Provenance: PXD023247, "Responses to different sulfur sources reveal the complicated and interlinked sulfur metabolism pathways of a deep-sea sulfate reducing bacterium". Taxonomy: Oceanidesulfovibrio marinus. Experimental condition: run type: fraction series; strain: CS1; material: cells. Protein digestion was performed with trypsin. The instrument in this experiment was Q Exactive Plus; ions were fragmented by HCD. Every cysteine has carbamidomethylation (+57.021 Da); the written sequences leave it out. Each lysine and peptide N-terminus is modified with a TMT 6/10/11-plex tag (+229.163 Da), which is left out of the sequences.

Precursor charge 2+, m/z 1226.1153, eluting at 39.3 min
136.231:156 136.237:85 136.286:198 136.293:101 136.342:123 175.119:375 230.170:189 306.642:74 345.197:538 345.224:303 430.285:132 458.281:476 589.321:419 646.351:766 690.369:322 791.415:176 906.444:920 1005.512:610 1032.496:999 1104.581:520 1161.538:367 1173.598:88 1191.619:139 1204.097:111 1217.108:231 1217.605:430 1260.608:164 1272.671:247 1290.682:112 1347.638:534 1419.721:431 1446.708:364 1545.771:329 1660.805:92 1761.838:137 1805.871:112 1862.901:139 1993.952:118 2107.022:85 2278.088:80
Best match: DIMTTDVVSVEPSSDTAEAVR (near certain)
Molecular formula: C99[13C]4H172N25[15N]O40S
Precursor error: +4.5 ppm
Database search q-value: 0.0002
From protein: CBS domain-containing protein (DQK91_06750, A0A6P1ZIB9)
Protein positions: 6-26
Neutral mass: 2450.216 Da
What each peak is:
136.231 156 unknown
136.237 85 unknown
136.286 198 unknown
136.293 101 unknown
136.342 123 unknown
175.119 375 y(1)
230.170 189 whole tag
306.642 74 unknown
345.197 538 b(1)
345.224 303 y(3)
430.285 132 a(2)
458.281 476 b(2)
589.321 419 b(3)
646.351 766 y(6)
690.369 322 b(4)
791.415 176 b(5)
906.444 920 b(6)
1005.512 610 b(7)
1032.496 999 y(10)
1104.581 520 b(8)
1161.538 367 y(11)
1173.598 88 b(9)-H2O
1191.619 139 b(9)
1204.097 111 unknown
1217.108 231 p-H2O++
1217.605 430 p-NH3++
1260.608 164 y(12)
1272.671 247 b(10)-H2O
1290.682 112 b(10)
1347.638 534 y(13)
1419.721 431 b(11)
1446.708 364 y(14)
1545.771 329 y(15)
1660.805 92 y(16)
1761.838 137 y(17)
1805.871 112 b(15)
1862.901 139 y(18)
1993.952 118 y(19)
2107.022 85 unknown
2278.088 80 unknown